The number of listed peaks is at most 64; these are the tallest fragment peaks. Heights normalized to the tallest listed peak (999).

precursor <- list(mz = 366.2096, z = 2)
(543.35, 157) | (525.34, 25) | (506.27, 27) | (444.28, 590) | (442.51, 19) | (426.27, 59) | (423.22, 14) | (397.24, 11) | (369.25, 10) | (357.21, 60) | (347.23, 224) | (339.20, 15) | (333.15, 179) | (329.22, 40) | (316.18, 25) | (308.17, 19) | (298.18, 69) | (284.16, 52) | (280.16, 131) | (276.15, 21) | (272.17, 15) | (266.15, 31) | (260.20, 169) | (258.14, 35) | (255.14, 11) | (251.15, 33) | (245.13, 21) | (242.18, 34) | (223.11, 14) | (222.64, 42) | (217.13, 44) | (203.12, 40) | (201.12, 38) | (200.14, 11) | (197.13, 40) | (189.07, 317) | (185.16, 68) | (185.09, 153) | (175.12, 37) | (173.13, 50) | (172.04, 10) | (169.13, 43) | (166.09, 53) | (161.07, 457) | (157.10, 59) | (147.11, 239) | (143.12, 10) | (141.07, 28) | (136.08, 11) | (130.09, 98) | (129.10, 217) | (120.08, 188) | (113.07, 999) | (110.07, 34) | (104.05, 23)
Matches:
#1 GMVPSLK (99%)
Modifications: none | Elemental formula: C32H58N8O9S | Calculated monoisotopic mass: 730.4047 Da | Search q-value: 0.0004 | Source protein: Oligopeptide/dipeptide ABC transporter, ATP-binding protein domain (HMPREF9195_01697, A0AA87TFU5) | Observed mass: 730.405 Da | Order taken from the database: G1-M2
Assigned peaks: 147.11 = y1, 260.20 = y2, 347.23 = y3, 444.28 = y4, 222.64 = y4++, 543.35 = y5, 189.07 = b2, 129.10 = y1-H2O, 130.09 = y1-NH3, 242.18 = y2-H2O, 329.22 = y3-H2O, 426.27 = y4-H2O, 525.34 = y5-H2O, 161.07 = a2, 157.10 = internal PS-CO, 169.13 = internal VP-CO, 173.13 = internal SL-CO, 185.09 = internal PS, 197.13 = internal VP, 201.12 = internal SL, 266.15 = internal VPS-H2O, 280.16 = internal PSL-H2O, 284.16 = internal VPS, 298.18 = internal PSL, 397.24 = internal VPSL, 104.05 = imm M

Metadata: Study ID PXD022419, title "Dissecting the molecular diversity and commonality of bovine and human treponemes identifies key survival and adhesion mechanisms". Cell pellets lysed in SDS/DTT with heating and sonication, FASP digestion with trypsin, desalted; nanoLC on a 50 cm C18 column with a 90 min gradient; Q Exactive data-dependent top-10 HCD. Sample details: material: cell pellet. The protease used was trypsin. Which instrument? Q Exactive.